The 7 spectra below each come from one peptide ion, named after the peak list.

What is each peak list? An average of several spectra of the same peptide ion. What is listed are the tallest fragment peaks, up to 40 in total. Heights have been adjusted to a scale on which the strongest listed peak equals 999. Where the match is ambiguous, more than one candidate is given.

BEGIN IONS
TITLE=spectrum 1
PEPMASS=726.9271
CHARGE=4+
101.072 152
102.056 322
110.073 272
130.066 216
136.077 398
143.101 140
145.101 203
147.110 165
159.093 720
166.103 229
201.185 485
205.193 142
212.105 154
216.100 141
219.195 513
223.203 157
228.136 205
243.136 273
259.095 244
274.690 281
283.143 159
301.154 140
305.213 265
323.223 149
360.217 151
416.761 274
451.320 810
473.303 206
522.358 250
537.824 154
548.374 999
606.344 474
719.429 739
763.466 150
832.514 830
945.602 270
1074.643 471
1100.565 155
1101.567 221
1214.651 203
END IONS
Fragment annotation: {"y1": 451.320, "y2": 548.374, "y2^2": 274.690, "y4": 763.466, "b3": 606.344, "b4": 719.429, "b5": 832.514, "b6": 945.602, "b7": 1074.643, "int. NT": 216.100, "int. NL": 228.136, "int. EL": 243.136, "int. GATA": 301.154, "immonium E": 102.056, "cleaved tag": 305.213}
Leading candidate: [iTRAQ8plex]-TAELLLEVNLGATAIGTGLNTPK[iTRAQ8plex] (0.90)
Chemical formula: C115[13C]14H222N32[15N]2O40; Calculated mass: 2903.6793 Da; Bonds covered: 8 of 22; Order taken from the database: T1-E3, V8-L19, N20-T21

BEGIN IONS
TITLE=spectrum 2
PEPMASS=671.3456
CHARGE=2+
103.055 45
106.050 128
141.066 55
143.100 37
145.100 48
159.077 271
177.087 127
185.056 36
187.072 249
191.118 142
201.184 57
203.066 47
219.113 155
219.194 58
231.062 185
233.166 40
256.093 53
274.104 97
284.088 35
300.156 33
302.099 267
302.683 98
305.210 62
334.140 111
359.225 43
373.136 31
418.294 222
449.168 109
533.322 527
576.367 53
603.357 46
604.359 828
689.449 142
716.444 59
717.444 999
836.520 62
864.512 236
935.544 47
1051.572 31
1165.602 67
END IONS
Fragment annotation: {"y1": 106.050, "y2": 177.087, "b1": 418.294, "b2": 533.322, "b3": 604.359, "b4": 717.444, "b5": 864.512, "b6": 935.544, "b8": 1165.602, "y2-H2O": 159.077, "y3-H2O": 274.104, "a3": 576.367, "a4": 689.449, "a5": 836.520, "int. DA": 187.072, "int. FA-CO": 191.118, "int. DD-CO": 203.066, "int. FA": 219.113, "int. DD": 231.062, "int. DAL": 300.156, "int. ADD": 302.099, "int. FAD": 334.140, "int. ADDA": 373.136, "int. FADD": 449.168, "cleaved tag": 305.210}
Leading candidate: [iTRAQ8plex]-LDALFADDAS (0.99)
Chemical formula: C52[13C]7H92N13[15N]O21; Calculated mass: 1340.6767 Da; Bonds covered: 8 of 9; Order taken from the database: none

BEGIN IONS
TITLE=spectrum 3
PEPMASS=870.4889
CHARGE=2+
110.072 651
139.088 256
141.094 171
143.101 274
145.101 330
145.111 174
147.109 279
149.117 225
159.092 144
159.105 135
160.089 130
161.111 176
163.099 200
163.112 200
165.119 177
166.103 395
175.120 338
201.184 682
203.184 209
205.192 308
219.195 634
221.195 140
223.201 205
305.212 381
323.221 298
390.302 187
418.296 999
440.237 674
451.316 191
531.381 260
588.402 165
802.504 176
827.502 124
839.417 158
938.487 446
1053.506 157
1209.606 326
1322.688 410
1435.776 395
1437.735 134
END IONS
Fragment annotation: {"y1": 175.120, "y4": 440.237, "y9": 839.417, "y10": 938.487, "y11": 1053.506, "y13": 1209.606, "y14": 1322.688, "b1": 418.296, "b2": 531.381, "b3": 588.402, "b5": 802.504, "a1": 390.302, "immonium H": 110.072, "cleaved tag": 305.212}
Leading candidate: [iTRAQ8plex]-LLGVDVGGIGDAHGR (0.99)
Chemical formula: C68[13C]7H126N23[15N]O23; Calculated mass: 1738.9633 Da; Bonds covered: 8 of 14; Order taken from the database: G7-D11, A12-G14

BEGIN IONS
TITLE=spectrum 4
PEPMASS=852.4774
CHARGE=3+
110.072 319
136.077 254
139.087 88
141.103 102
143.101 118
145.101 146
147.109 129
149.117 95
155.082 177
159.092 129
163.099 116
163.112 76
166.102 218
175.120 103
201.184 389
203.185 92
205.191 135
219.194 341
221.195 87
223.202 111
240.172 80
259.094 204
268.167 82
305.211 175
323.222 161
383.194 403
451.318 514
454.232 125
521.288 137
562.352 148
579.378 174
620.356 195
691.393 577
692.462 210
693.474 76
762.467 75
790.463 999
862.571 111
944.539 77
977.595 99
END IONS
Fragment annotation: {"y1": 451.318, "y2": 579.378, "y3": 692.462, "y5": 862.571, "y6": 977.595, "b2": 521.288, "b3": 620.356, "b4": 691.393, "b5": 790.463, "b7": 944.539, "y2-NH3": 562.352, "a5": 762.467, "int. PG": 155.082, "int. AVP": 268.167, "int. PGID": 383.194, "int. PGIDA": 454.232, "cleaved tag": 305.211, "y3 iso1": 693.474}
Leading candidate: [iTRAQ8plex]-SEVAVPGIDASTFDGIIQK[iTRAQ8plex] (0.99)
Chemical formula: C100[13C]14H187N27[15N]2O36; Calculated mass: 2554.4104 Da; Bonds covered: 10 of 18; Order taken from the database: S1-E2, P6-G7, I8-F13, G15-I16

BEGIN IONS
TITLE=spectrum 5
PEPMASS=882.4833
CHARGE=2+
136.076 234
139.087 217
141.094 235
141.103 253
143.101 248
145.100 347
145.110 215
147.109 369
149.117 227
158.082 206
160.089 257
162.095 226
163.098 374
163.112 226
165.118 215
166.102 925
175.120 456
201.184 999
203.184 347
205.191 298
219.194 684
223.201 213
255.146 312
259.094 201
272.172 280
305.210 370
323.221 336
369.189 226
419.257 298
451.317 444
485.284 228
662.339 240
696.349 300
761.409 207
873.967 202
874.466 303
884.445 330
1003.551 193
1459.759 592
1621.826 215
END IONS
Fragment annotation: {"y1": 175.120, "y2": 272.172, "y4": 485.284, "y8": 1003.551, "b1": 419.257, "b3": 662.339, "b4": 761.409, "y2-NH3": 255.146, "y3-NH3": 369.189, "prec-NH3^2": 873.967, "immonium Y": 136.076, "cleaved tag": 305.210, "prec-NH3^2 iso1": 874.466}
Leading candidate: [iTRAQ8plex]-NNEVYLIEVNPR (0.99)
Chemical formula: C71[13C]7H126N21[15N]O24; Calculated mass: 1762.9521 Da; Bonds covered: 6 of 11; Order taken from the database: N2-E3, Y5-E8, V9-N10

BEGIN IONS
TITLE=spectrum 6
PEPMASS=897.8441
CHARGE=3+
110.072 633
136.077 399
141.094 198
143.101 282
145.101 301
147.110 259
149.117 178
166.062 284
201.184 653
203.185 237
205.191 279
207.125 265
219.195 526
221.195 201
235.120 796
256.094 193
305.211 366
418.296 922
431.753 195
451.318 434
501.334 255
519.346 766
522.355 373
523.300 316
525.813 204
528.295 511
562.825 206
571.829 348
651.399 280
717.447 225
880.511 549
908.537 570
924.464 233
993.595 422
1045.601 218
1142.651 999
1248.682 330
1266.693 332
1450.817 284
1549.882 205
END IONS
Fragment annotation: {"y1": 451.318, "y2": 522.355, "y3": 651.399, "y6": 908.537, "y7": 1045.601, "y7^2": 523.300, "y8": 1142.651, "y8^2": 571.829, "b1": 418.296, "b2": 519.346, "b4": 717.447, "b5": 880.511, "b6": 993.595, "b9": 1266.693, "b11": 1450.817, "b12": 1549.882, "y8-H2O^2": 562.825, "b2-H2O": 501.334, "b9-H2O": 1248.682, "int. PH-CO": 207.125, "int. PH": 235.120, "immonium H": 110.072, "immonium Y": 136.077, "cleaved tag": 305.211}
Leading candidate: [iTRAQ8plex]-LTPTYLGESIAVPHGTVEAK[iTRAQ8plex] (0.99)
Chemical formula: C108[13C]14H199N29[15N]2O36; Calculated mass: 2690.5104 Da; Bonds covered: 13 of 19; Order taken from the database: P3-T4, G7-S9, I10-A11, G15-V17

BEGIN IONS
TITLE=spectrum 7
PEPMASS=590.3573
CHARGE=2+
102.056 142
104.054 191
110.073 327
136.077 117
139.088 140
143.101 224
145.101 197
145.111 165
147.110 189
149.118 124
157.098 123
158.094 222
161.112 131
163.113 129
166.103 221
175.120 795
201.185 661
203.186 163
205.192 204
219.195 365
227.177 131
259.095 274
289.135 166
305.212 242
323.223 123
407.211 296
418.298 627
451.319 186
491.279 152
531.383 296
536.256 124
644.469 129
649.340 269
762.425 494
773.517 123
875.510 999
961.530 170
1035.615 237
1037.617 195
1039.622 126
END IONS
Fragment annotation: {"y1": 175.120, "y3": 407.211, "y4": 536.256, "y5": 649.340, "y6": 762.425, "b1": 418.298, "b2": 531.383, "b3": 644.469, "b4": 773.517, "y1-NH3": 158.094, "y2-NH3": 289.135, "immonium E": 102.056, "immonium M": 104.054, "cleaved tag": 305.212}
Leading candidate: [iTRAQ8plex]-LLLETMR (0.99)
Chemical formula: C45[13C]7H94N13[15N]O14S; Calculated mass: 1178.7000 Da; Bonds covered: 5 of 6; Order taken from the database: T5-M6

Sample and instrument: Species of origin: Escherichia coli. Fragmentation used: HCD.